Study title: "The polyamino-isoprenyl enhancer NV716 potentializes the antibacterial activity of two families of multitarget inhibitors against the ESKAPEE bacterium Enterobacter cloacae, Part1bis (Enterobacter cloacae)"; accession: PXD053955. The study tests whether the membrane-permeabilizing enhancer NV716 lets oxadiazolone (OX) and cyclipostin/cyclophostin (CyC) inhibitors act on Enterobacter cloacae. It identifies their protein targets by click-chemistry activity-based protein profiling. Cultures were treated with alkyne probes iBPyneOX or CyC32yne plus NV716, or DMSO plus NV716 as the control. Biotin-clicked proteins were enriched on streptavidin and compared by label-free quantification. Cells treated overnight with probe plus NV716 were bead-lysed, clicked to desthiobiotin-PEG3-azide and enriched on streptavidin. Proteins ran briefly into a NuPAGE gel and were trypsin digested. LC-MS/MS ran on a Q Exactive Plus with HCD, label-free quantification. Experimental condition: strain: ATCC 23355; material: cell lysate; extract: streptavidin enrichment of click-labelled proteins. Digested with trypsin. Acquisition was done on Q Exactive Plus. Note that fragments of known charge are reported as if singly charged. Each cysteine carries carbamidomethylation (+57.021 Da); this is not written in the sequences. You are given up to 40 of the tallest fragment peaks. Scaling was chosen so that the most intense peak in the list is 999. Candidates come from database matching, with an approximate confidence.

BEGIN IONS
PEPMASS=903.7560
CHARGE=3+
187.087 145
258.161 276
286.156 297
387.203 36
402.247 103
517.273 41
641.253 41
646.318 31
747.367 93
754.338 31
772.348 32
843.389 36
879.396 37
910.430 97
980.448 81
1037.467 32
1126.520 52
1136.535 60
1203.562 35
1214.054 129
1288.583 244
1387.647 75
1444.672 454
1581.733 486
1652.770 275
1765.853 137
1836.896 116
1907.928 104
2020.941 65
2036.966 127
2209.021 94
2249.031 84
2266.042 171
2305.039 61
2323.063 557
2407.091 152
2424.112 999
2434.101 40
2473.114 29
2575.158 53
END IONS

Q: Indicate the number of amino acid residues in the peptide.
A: Number of residues: 25.

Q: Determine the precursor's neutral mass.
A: The m/z less the proton mass (1.00728), all multiplied by 3, is 2708.246 Da.

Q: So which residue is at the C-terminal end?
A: The residue is arginine (R).

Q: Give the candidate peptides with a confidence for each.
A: VWTGGGDEAALAHGVYNTYTEDNLR [confident]

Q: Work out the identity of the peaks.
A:
a2 258.16
b2 286.16
b3 387.20
y3 402.25
y4 517.27
y5 646.32
y6 747.37
y7 910.43
y23-H2O++ 1203.56
y10 1288.58
y11 1387.65
y12 1444.67
y13 1581.73
y14 1652.77
y15 1765.85
y16 1836.90
y17 1907.93
y18 2036.97
y20 2209.02
y21-NH3 2249.03
y21 2266.04
y22-H2O 2305.04
y22 2323.06
y23-NH3 2407.09
y23 2424.11

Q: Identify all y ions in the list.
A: y3, y4, y5, y6, y7, y10, y11, y12, y13, y14, y15, y16, y17, y18, y20, y21, y22 and y23.

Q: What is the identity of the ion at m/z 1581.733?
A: The ion at m/z 1581.733 is y13, corresponding to the last 13 residues (HGVYNTYTEDNLR), charge 1+.